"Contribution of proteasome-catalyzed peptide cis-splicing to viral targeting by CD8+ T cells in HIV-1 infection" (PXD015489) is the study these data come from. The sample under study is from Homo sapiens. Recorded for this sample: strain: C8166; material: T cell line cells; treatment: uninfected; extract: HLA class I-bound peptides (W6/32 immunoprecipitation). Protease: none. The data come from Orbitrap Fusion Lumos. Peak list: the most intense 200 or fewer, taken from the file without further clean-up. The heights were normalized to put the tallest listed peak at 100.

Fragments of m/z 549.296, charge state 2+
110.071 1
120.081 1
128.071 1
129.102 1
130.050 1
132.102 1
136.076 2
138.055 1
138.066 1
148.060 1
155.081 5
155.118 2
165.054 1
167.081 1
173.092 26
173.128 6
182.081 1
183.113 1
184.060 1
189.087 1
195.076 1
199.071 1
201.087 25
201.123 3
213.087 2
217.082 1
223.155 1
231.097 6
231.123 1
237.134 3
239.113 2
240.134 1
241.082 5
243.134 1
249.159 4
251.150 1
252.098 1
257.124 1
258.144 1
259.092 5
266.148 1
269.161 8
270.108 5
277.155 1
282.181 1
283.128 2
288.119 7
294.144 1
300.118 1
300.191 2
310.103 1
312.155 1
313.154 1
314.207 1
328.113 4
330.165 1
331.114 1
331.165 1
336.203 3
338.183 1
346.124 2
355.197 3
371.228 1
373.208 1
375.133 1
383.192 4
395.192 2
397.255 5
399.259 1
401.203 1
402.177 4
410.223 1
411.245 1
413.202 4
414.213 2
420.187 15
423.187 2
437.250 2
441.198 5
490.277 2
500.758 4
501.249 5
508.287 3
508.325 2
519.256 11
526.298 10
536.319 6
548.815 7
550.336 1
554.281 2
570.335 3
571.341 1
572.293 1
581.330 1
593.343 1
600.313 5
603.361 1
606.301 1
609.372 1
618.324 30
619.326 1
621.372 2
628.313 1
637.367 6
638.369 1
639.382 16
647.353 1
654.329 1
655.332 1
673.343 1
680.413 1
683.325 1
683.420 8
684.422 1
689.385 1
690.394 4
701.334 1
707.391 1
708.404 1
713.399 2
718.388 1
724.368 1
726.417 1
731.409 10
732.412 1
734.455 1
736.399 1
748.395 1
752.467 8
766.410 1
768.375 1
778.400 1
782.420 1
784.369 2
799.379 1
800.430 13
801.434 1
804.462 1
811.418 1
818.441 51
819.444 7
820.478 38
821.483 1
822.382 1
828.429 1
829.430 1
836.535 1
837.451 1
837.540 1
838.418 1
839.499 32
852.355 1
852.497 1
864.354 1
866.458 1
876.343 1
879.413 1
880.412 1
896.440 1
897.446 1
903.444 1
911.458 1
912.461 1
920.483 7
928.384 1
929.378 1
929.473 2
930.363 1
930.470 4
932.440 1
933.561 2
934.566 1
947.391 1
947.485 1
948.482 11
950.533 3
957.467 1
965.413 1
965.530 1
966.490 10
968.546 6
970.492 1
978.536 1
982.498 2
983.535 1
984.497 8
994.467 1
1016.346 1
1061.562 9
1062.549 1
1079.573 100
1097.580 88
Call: EESLLEKHL
ID confidence: 99%
Modifications: none | Chemical formula: C48H80N12O17 | Calculated monoisotopic mass: 1096.5764 Da | Share of listed intensity explained: 31% | Bond coverage: 8 of 8 | From protein: Integrator complex subunit 8 (INTS8, Q75QN2) | Taxon: Homo sapiens | Neutral mass: 1096.577 Da | Order not fixed by the main ion series: none
Peak annotations: 110.071 [Imm-H], 132.102 [y1], 231.097 [a2], 241.082 [b2-H2O], 251.150 [y2-H2O], 259.092 [b2], 269.161 [y2], 312.155 [ESL-H2O internal], 314.207 [SLL internal], 328.113 [b3-H2O], 330.165 [ESL internal], 346.124 [b3], 371.228 [LEK internal], 397.255 [y3], 411.245 [y7-H2O²⁺], 441.198 [b4-H2O], 508.287 [y4-H2O], 526.298 [y4], 554.281 [b5-H2O], 572.293 [b5], 621.372 [y5-H2O], 639.382 [y5], 673.343 [a6], 683.325 [b6-H2O], 701.334 [b6], 734.455 [y6-H2O], 752.467 [y6], 801.434 [a7], 811.418 [b7-H2O], 829.430 [b7], 839.499 [y7], 948.482 [b8-H2O], 950.533 [y8-H2O], 966.490 [b8], 968.546 [y8], 1097.580 [prec]